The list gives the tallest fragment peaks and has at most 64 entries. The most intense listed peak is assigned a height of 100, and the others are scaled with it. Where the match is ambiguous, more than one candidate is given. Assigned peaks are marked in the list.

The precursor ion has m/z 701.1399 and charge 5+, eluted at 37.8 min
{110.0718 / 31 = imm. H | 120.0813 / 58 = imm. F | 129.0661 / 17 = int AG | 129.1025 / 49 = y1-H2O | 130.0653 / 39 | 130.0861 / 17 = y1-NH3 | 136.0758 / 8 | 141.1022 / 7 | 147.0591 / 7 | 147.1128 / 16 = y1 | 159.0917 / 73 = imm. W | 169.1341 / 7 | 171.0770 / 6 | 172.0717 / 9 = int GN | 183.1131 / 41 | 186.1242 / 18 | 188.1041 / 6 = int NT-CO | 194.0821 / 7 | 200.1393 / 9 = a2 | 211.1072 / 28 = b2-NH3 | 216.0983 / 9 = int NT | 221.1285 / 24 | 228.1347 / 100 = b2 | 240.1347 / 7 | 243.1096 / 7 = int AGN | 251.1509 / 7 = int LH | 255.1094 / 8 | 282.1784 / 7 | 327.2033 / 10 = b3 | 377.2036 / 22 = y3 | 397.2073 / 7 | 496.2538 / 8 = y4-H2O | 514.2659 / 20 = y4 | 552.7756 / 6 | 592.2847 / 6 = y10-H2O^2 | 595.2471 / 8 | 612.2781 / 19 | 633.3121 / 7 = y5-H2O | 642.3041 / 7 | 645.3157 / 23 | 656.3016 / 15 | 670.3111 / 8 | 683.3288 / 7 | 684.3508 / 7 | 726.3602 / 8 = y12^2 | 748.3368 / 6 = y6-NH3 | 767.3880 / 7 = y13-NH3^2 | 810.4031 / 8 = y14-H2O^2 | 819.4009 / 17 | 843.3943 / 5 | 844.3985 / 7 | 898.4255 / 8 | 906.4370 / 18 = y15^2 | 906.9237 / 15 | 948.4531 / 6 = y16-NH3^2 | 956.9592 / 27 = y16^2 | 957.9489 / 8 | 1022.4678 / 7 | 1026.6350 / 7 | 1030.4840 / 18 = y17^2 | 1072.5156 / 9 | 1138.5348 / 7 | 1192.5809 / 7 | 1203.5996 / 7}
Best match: LNVQKSNWEAGNTFTC[Propionamide]SVLHEGLHNHHTEK, weak, 40% / something else, weak, 60%

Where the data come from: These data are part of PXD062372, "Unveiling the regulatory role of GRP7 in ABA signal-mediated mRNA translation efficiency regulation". Sample origin: Arabidopsis thaliana. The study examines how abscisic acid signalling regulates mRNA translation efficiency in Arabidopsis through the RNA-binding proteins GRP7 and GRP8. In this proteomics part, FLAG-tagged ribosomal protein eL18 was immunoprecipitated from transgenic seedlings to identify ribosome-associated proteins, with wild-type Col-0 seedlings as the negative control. The protease here was trypsin. Fragmentation method: HCD.